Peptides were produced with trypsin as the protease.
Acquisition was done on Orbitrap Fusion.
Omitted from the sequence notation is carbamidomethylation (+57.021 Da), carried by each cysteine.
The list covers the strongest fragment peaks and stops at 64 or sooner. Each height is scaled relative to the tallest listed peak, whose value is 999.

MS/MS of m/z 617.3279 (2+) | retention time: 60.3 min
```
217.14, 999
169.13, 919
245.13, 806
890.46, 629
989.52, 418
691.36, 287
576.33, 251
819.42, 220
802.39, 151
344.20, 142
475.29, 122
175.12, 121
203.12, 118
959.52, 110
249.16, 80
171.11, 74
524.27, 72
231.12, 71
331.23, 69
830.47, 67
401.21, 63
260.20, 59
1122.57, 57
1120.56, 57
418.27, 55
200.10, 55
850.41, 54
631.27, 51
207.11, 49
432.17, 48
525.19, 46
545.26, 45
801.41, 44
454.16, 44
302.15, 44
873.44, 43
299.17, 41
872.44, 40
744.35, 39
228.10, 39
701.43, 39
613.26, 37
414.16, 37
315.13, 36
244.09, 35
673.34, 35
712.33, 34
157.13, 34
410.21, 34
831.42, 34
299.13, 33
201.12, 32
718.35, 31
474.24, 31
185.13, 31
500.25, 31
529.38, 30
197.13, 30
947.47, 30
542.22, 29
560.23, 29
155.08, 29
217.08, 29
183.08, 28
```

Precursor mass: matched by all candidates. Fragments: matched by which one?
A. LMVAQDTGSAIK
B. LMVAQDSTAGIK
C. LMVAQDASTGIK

A; LMVAQDTGSAIK.

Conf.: very high, 99%
Peak identities:
157.13	int(AI-CO)
171.11	int(VA)
185.13	int(AI)
200.10	int(AQ)
203.12	int(MV-CO)
217.08	int(DT)
217.14	a2
231.12	int(MV)
244.09	int(QD)
245.13	b2
260.20	y2
299.17	int(VAQ)
302.15	int(MVA)
315.13	int(AQD)
331.23	y3
344.20	b3
401.21	y8-H2O++
410.21	y8++
418.27	y4
475.29	y5
576.33	y6
691.36	y7
801.41	y8-H2O
802.39	y8-NH3
819.42	y8
872.44	y9-H2O
873.44	y9-NH3
890.46	y9
989.52	y10
1120.56	y11